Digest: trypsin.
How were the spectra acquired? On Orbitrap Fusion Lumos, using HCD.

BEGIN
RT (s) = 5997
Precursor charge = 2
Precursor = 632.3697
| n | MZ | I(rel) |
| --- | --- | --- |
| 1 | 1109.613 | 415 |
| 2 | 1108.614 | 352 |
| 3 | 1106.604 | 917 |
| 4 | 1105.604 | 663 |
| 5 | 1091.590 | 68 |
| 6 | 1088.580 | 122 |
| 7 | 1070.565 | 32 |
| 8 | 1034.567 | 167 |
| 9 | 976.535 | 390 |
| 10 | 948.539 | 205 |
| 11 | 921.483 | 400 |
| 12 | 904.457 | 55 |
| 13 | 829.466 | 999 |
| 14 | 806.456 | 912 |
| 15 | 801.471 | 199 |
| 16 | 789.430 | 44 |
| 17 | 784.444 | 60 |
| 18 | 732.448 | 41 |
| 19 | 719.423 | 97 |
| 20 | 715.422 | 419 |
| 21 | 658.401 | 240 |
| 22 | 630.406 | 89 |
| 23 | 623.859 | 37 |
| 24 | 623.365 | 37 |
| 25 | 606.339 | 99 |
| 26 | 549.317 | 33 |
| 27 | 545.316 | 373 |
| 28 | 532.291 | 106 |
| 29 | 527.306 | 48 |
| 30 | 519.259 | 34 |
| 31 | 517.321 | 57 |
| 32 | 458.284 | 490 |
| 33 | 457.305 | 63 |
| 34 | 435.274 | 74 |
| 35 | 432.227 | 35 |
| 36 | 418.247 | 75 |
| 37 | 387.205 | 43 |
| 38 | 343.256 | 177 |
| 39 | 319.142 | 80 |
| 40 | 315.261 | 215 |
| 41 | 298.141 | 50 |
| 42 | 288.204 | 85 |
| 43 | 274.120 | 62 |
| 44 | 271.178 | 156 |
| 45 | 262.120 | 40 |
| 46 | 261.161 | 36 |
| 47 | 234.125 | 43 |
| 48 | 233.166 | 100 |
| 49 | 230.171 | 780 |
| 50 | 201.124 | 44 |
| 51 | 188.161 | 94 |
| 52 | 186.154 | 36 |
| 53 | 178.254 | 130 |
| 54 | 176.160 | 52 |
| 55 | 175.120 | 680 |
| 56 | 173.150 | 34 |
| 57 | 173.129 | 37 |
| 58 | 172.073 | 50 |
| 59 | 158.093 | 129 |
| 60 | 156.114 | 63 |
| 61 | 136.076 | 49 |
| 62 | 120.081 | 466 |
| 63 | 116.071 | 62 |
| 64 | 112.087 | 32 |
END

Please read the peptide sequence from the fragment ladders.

With a charge of 2+, the precursor at m/z 632.3697 amounts to 1262.725 Da as a neutral molecule.

y ladder, starting at 19.018 for water plus a proton, read from the C-terminus:
y1 175.120: +156.102 = R
y2 288.204: +113.084 = L/I
y3 435.274: +147.070 = F
y4 549.317: +114.043 = N
y5 606.339: +57.022 = G
y6 719.423: +113.084 = L/I
y7 806.456: +87.033 = S
y8 921.483: +115.027 = D
From the final y ion to the full peptide (MH+): 342.25 = L/I with the terminal +229.16

b series, read from the N-terminus, beginning at a proton (1.007):
b1 343.256: +342.249 = L/I with the terminal +229.16
b2 458.284: +115.028 = D
b3 545.316: +87.032 = S
b4 658.401: +113.085 = L/I
b5 715.422: +57.021 = G
b6 829.466: +114.044 = N
b7 976.535: +147.069 = F
Spacing between the final b ion and MH+ minus water: 269.19 = possibly L/I + R (order not shown)

The peptide matched here is (tmt)-IDSLGNFIR; its mass is calculated as 1262.719 Da. The steps do not tell L from I, so the letters chosen there are not shown by the ladders.

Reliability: high
Ion assignments:
175.120: y1 +R
288.204: y2 +I
435.274: y3 +F
549.317: y4 +N
606.339: y5 +G
719.423: y6 +L
806.456: y7 +S
921.483: y8 +D
343.256: b1 +(tmt)-I
458.284: b2 +D
545.316: b3 +S
658.401: b4 +L
715.422: b5 +G
829.466: b6 +N
976.535: b7 +F
158.093: y1-NH3
271.178: y2-NH3
418.247: y3-NH3
532.291: y4-NH3
789.430: y7-NH3
904.457: y8-NH3
527.306: b3-H2O
315.261: a1
517.321: a3
630.406: a4
801.471: a6
948.539: a7
623.365: precursor-H2O++
623.859: precursor-NH3++
172.073: int(GN)
173.129: int(SL-CO)
201.124: int(SL)
233.166: int(FI-CO)
234.125: int(NF-CO)
261.161: int(FI)
262.120: int(NF)
319.142: int(GNF)
432.227: int(LGNF)
112.087: Imm-R-NH3
120.081: Imm-F
230.171: tag ion